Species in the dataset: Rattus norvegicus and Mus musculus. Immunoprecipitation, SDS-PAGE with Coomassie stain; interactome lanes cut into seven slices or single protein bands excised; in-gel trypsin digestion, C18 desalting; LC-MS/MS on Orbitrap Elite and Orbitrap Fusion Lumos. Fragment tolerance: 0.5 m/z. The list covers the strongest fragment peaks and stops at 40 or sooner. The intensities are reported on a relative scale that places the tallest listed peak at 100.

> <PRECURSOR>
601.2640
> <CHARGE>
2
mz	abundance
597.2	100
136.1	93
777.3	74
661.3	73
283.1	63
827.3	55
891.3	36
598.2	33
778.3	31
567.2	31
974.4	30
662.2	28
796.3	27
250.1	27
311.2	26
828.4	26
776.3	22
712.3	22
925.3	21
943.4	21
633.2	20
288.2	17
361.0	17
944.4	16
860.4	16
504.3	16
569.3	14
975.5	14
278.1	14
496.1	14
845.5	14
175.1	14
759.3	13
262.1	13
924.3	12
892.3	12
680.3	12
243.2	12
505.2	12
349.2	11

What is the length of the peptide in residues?
The peptide has 9 residues.

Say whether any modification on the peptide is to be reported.
Yes, this peptide has oxidation on M6.

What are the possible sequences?
1. YFDDPM(ox)ELR (confidence 99%)

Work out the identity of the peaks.
- y1, 175.1
- y2, 288.2
- y5, 661.3
- y6, 776.3
- y7, 891.3
- b2, 311.2
- y6-NH3, 759.3
- a2, 283.1
- y5 13C, 662.2
- y7 13C, 892.3

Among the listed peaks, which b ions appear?
b2.